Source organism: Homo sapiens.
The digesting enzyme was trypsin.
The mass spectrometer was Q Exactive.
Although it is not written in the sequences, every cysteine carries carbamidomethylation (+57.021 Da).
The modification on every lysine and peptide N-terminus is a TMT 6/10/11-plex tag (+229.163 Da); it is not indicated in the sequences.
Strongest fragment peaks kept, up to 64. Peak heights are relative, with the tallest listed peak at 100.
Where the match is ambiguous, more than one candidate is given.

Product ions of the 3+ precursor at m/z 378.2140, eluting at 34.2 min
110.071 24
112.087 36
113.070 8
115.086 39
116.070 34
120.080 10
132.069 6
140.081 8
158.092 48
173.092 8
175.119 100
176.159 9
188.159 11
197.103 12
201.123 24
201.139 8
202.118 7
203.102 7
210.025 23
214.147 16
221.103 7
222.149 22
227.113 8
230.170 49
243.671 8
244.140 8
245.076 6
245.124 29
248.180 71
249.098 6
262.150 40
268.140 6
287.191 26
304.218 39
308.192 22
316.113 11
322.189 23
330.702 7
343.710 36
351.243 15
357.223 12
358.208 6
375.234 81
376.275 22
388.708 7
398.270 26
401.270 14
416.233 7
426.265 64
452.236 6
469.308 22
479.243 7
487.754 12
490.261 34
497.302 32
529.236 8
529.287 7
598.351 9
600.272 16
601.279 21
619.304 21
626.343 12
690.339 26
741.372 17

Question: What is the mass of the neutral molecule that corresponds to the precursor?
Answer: (m/z − 1.00728) × 3 = 1131.620 Da.

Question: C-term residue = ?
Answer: R, arginine.

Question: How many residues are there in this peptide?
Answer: Residue count: 8.

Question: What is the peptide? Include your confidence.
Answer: GRAEDLSR (confident)

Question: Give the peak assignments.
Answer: y1 175.119 | y2 262.150 | y3 375.234 | y4 490.261 | y5 619.304 | y6 690.339 | b1 287.191 | b2++ 222.149 | b4++ 322.189 | y1-NH3 158.092 | y2-H2O 244.140 | y2-NH3 245.124 | y3-H2O 357.223 | y3-NH3 358.208 | b2-NH3 426.265 | b3-NH3 497.302 | b4-NH3 626.343 | b5-NH3 741.372 | int(LS) 201.123 | int(ED) 245.076 | int(AED) 316.113 | imm. R-NH3 112.087 | whole tag 230.170

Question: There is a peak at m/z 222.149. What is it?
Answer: The peak at m/z 222.149 belongs to b2++, i.e. the first 2 residues (GR), charge 2+.

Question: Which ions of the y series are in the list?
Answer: y1, y2, y3, y4, y5 and y6.